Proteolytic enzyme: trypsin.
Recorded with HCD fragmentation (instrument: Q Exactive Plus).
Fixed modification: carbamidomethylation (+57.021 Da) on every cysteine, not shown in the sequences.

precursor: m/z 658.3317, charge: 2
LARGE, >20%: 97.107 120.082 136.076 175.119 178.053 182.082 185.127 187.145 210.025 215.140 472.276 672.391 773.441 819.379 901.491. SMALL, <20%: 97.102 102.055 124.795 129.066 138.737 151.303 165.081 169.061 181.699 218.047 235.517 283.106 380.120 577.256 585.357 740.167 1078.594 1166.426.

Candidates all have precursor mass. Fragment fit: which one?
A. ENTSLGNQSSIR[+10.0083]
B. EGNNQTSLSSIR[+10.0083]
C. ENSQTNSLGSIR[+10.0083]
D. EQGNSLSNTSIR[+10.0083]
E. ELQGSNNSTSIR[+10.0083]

Choice B (EGNNQTSLSSIR[+10.0083]).

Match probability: 0.99
What each peak is: 185.127 y1 | 472.276 y4 | 585.357 y5 | 672.391 y6 | 773.441 y7 | 901.491 y8 | 169.061 b2-H2O | 283.106 b3-H2O | 102.055 a1